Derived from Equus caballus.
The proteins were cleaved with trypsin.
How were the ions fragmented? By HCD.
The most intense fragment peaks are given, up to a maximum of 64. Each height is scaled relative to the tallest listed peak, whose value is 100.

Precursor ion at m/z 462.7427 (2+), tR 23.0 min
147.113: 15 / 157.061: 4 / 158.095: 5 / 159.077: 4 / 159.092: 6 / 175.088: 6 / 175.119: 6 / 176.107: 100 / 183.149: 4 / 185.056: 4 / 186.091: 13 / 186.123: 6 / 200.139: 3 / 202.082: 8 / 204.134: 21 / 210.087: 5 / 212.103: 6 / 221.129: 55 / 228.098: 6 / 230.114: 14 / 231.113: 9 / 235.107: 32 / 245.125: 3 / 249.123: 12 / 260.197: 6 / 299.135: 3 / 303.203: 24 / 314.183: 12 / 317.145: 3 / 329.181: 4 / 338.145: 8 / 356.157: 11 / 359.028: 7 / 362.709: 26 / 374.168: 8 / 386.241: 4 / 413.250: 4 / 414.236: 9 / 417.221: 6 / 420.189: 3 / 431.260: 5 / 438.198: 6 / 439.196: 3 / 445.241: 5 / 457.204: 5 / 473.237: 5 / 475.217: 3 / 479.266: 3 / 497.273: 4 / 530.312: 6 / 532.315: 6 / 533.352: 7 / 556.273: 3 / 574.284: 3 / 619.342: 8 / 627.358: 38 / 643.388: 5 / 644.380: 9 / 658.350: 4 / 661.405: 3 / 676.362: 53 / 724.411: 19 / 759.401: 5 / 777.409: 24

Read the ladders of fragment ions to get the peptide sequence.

The neutral mass of the precursor (m/z 462.7427, 2+) is 923.471 Da.

Here is the y series, read from the C-terminus and starting from water plus a proton (19.018):
y1 147.113: +128.095 = K
y2 204.134: +57.021 = G
y3 303.203: +99.069 = V
y4 431.260: +128.057 = Q
y6 619.342: +188.082 = maybe S + T; order not shown
y7 676.362: +57.020 = G
y8 777.409: +101.047 = T
Going from the last y ion to the whole peptide (MH+): 147.07 = F

Together the steps give FTG<188.082>QVGK, with each open stretch written as its mass.

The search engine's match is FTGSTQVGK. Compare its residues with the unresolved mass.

- ST: calculated 188.080, observed 188.082
The whole peptide comes to 923.471 Da, against 923.471 measured.

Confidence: almost certain, 99%
Interpreted peaks:
147.113  y1
186.123  y2-H2O
204.134  y2
221.129  a2
231.113  b2-H2O
249.123  b2
299.135  internal STQ-H2O
303.203  y3
317.145  internal STQ
329.181  internal TQV
374.168  internal GSTQ
413.250  y4-H2O
414.236  y4-NH3
431.260  y4
619.342  y6
658.350  y7-H2O
676.362  y7
759.401  y8-H2O
777.409  y8